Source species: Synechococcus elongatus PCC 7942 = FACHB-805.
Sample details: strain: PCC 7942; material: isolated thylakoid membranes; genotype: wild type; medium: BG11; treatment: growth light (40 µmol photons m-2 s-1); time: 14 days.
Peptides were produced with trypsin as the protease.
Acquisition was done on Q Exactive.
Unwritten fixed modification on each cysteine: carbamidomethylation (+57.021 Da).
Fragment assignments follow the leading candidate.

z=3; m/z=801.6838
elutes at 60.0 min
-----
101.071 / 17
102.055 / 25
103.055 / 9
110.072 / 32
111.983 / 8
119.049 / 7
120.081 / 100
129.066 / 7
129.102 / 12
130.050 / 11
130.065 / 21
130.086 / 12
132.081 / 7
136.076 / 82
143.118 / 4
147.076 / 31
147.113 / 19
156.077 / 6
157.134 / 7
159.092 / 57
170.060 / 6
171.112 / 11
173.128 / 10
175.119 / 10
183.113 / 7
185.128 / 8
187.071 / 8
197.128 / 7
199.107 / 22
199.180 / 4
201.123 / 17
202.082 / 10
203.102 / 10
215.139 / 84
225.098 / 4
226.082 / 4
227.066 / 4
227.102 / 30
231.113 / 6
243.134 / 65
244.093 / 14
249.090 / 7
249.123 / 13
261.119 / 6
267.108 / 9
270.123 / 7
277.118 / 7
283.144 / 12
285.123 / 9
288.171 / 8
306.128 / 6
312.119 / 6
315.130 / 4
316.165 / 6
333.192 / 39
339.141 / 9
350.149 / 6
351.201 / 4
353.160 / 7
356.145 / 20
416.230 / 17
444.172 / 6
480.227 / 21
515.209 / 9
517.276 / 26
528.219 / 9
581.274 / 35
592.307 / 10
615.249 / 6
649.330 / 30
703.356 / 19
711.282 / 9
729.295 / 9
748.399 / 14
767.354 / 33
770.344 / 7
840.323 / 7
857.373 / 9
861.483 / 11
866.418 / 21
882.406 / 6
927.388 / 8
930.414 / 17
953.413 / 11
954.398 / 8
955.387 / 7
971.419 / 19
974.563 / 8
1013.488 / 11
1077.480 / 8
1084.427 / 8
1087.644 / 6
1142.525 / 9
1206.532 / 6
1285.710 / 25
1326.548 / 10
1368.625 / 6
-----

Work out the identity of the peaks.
{"102.055": "immonium E", "110.072": "immonium H", "120.081": "immonium F", "129.102": "y1-H2O", "130.086": "y1-NH3", "136.076": "immonium Y", "147.113": "y1", "159.092": "immonium W", "199.107": "int. PE-CO", "202.082": "int. SN", "215.139": "a2", "225.098": "int. HS", "226.082": "int. NE-H2O", "227.102": "int. PE", "243.134": "b2", "244.093": "int. NE", "249.090": "int. TM(+15.99)", "249.123": "int. EF-CO", "267.108": "int. EH", "277.118": "int. EF", "316.165": "y2-NH3", "333.192": "y2", "339.141": "int. HSN", "350.149": "int. YW", "356.145": "int. PEE", "416.230": "y3-CH4SO", "480.227": "y3", "517.276": "y4-CH4SO", "528.219": "int. FNEH", "581.274": "y4", "703.356": "y5-CH4SO", "767.354": "y5", "770.344": "b6", "857.373": "b7", "866.418": "y6-CH4SO", "930.414": "y6", "953.413": "b8-H2O", "954.398": "b8-NH3", "971.419": "b8", "1013.488": "y7-CH4SO", "1077.480": "y7", "1142.525": "y8-CH4SO", "1206.532": "y8", "1326.548": "b11", "1368.625": "y10-CH4SO"}

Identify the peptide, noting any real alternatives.
IEFNEHSNPEEFYWTM(+15.99)WK
Certainty: 0.99